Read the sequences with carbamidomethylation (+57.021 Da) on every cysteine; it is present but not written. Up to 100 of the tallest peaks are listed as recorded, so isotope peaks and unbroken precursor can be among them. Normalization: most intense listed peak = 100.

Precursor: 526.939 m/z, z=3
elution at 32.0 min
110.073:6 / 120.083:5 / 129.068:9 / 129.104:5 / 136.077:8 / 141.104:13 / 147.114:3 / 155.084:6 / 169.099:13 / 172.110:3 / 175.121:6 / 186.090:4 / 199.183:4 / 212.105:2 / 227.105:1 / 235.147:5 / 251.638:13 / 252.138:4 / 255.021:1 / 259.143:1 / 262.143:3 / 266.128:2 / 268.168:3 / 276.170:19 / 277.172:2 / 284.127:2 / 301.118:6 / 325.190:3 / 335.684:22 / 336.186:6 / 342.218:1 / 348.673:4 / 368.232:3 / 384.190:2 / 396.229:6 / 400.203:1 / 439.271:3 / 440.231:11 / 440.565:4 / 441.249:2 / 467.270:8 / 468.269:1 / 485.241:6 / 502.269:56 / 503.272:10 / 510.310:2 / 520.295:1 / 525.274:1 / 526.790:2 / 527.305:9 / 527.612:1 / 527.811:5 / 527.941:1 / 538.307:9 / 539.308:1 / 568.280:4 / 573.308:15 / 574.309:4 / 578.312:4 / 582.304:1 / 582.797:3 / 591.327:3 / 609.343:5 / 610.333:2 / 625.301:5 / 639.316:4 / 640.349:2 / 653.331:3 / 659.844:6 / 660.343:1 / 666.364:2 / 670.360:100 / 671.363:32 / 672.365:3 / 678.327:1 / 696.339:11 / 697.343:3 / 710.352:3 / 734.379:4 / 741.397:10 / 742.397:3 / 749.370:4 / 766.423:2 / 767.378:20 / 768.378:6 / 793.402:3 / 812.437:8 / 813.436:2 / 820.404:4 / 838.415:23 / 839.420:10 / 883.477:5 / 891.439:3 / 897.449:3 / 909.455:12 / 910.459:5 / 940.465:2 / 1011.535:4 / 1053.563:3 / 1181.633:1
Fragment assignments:
129.07  b2
141.10  int. AP-CO
155.08  int. PG
169.10  int. AP
175.12  y1
186.09  b3
227.11  int. PE
251.64  y4++
252.14  y4++ isotope
259.14  y2-NH3
268.17  int. PGL
276.17  y2
277.17  y2 isotope
301.12  b4
325.19  int. PGLG
335.68  y6++
336.19  y6++ isotope
396.23  int. PGLGA
467.27  int. PGLGAA
468.27  int. PGLGAA isotope
485.24  y4-NH3
502.27  y4
503.27  y4 isotope
568.28  b7
573.31  y5
574.31  y5 isotope
591.33  y13++
625.30  b8
653.33  y6-NH3
670.36  y6
671.36  y6 isotope
672.37  y6 2nd isotope
678.33  b9-H2O
696.34  b9
697.34  b9 isotope
741.40  y7
742.40  y7 isotope
749.37  b10-H2O
767.38  b10
768.38  b10 isotope
812.44  y8
813.44  y8 isotope
820.40  b11-H2O
838.42  b11
839.42  b11 isotope
883.48  y9
891.44  b12-H2O
909.46  b12
910.46  b12 isotope
1011.54  y11
1181.63  y13
Top candidate: GAGDPGLGAAAAPAPETR
Conf.: almost certain
PTMs: none | Calculated mass: 1577.7798 Da | Explained intensity: 76% | Source protein: Ras-related protein Rab-32 (RAB32, Q13637) | Location: 5-22 | Neutral mass: 1577.795 Da | Residues whose order the peaks leave open: G1-A2, G6-L7, P15-E16

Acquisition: Sample source (organism): Homo sapiens. Precursors were fragmented using HCD.